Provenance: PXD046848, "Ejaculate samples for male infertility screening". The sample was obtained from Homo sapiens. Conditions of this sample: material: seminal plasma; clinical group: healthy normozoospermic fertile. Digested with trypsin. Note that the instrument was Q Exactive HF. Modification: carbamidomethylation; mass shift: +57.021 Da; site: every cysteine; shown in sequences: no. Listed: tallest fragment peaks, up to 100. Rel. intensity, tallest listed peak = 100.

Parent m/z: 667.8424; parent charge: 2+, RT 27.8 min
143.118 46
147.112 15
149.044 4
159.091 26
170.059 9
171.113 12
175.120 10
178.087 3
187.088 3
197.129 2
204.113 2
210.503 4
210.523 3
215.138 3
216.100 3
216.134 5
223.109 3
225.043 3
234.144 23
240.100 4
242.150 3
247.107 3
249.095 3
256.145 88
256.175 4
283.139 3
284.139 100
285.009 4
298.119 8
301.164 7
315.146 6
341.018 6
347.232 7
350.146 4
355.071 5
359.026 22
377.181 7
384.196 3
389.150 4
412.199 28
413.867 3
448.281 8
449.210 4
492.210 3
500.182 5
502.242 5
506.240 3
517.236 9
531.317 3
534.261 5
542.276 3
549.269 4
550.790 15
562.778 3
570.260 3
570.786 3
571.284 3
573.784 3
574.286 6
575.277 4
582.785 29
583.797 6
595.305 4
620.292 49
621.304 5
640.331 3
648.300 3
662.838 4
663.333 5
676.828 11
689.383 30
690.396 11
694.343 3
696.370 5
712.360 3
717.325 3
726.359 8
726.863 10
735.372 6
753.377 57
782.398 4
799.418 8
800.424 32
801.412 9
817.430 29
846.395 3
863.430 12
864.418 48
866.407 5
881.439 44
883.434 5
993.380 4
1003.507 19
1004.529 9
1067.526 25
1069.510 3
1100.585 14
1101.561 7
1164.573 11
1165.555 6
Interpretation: AVPWQGTM(ox)TLSK
Probability correct: 99%
Formula: C59H95N15O18S | Mass error: +0.2 ppm | Matched intensity: 43% | Cleavages seen: 10 of 11 | Protein match: Cystatin-C (CST3, P01034) | Location: 129-140 | Protein's organism: Homo sapiens | Specificity: one end was not made by the enzyme | Order not shown by the fragments: A1-V2
Identified fragments: y7 753.377 | y8-NH3 864.418 | a2 143.118 | y8 881.439 | y7-CH4SO 689.383 | y10^2 582.785 | int PWQ 412.199 | imm. W 159.091 | y9 1067.526 | y2 234.144 | y10-CH4SO^2 550.790 | y1 147.112 | b2 171.113 | y8-H2O 863.430 | y10 1164.573 | y4 448.281 | y3 347.232 | b10 1101.561 | y10-NH3^2 574.286 | y7-H2O 735.372 | b6-H2O 621.304 | y2-H2O 216.134 | y6 696.370 | y9^2 534.261 | y5 595.305 | int M(ox)TLS 449.210 | y5-CH4SO 531.317 | y10-H2O^2 573.784